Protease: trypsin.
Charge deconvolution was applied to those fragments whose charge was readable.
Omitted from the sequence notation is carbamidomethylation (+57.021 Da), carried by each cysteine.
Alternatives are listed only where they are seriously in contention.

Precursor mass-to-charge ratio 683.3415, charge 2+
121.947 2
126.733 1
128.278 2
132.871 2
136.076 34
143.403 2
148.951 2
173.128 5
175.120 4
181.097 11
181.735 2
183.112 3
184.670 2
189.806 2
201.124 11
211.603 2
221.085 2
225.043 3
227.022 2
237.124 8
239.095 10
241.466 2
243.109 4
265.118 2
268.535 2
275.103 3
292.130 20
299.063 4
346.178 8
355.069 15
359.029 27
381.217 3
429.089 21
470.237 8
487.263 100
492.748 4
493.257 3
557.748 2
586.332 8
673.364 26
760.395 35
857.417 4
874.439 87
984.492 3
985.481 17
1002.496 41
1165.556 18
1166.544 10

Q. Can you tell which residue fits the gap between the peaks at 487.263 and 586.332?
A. It works out to 99.069, which fits valine (V) (residue mass 99.068).

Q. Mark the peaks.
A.
  175.120 y1
  487.263 y4
  586.332 y5
  673.364 y6
  760.395 y7
  874.439 y8
  1002.496 y9
  1165.556 y10
  201.124 b2
  470.237 y4-17
  857.417 y8-17
  984.492 y9-18
  492.748 y9-18^2
  183.112 b2-18
  346.178 b3-18
  173.128 a2
  237.124 int. TY-28
  243.109 int. QN
  265.118 int. TY
  292.130 int. YQ
  136.076 Imm-Y

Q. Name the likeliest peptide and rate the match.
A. VTYQNSSVPSQR
Confidence: 0.99